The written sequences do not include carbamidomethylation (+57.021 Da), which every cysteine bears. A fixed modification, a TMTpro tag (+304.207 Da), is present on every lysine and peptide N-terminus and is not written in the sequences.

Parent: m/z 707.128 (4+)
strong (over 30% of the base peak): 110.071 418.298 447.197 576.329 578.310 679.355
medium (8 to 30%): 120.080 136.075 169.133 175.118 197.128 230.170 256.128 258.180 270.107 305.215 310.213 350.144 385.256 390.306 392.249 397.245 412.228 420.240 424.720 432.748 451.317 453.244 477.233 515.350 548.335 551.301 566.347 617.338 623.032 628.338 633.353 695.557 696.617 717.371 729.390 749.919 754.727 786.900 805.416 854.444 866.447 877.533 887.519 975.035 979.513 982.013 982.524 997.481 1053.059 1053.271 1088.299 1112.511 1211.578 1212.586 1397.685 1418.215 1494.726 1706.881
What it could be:
1. LPPHDPGTPVLSVVDMHTGGEPLR (confident, 99%)
Molecular formula: C119[13C]7H202N32[15N]2O37S
Calculated monoisotopic mass: 2824.4866 Da
Share of listed intensity explained: 45%
Cleavages seen: 14 of 23
Assigned peaks:
y1 +R	175.118
y3 +PL	385.256
y6 +GGE	628.338
y7 +T	729.390
y8 +H	866.447
y9 +M	997.481
y10 +D	1112.511
y11 +V	1211.578
y13 +SV	1397.685
y15++ +VL	805.416
y16 +P	1706.881
b1 +L	418.298
b2 +P	515.350
b5++ +PHD	432.748
y8-H2O++	424.720
b8-H2O++	551.301
a1	390.306
internal-PGT	256.128
internal-DPG	270.107
internal-PVL	310.213
internal-PHD	350.144
internal-PVLS	397.245
internal-PPHD	447.197
imm H	110.071
tag ion	305.215
y11 13C	1212.586

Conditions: Sample source (organism): Homo sapiens. Protease for the digest: trypsin. Peptides were fragmented with HCD and the spectra were recorded on Orbitrap Astral.